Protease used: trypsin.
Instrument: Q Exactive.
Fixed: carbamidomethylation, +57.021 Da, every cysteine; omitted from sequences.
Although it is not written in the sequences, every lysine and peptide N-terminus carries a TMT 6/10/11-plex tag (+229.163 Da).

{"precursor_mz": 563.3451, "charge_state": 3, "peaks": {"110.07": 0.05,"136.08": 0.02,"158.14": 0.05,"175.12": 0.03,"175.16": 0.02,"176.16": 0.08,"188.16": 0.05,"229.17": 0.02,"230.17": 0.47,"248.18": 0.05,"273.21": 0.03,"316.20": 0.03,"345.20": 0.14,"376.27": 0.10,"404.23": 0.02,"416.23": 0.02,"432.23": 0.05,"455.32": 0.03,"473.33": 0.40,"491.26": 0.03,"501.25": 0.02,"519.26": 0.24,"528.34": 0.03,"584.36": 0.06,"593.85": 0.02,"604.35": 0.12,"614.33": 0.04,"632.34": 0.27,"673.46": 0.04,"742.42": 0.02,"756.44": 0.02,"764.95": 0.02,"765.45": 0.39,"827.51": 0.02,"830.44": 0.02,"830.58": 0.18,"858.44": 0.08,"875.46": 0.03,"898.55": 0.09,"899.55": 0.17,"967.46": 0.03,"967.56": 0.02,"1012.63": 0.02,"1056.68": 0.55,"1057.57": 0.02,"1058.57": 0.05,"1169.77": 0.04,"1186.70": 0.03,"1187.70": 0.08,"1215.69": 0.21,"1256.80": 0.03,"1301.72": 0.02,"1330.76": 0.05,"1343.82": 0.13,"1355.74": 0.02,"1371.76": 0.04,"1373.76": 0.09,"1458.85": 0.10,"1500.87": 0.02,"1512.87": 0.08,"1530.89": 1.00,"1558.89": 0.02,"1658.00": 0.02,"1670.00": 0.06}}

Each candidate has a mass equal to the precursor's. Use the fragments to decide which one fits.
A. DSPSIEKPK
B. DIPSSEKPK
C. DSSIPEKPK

Which one? C, DSSIPEKPK.

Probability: 99%
Peaks accounted for: 1056.68 -> y5, 230.17 -> tag ion, 473.33 -> y2, 632.34 -> b4, 519.26 -> b3, 1215.69 -> b7, 830.58 -> y3, 345.20 -> b1, 1343.82 -> y8, 604.35 -> a4, 376.27 -> y1, 1187.70 -> a7, 858.44 -> b6, 584.36 -> int(PEK), 432.23 -> b2, 1169.77 -> y6, 614.33 -> b4-H2O, 1256.80 -> y7, 491.26 -> a3, 455.32 -> y2-H2O, 501.25 -> b3-H2O, 404.23 -> a2, 830.44 -> a6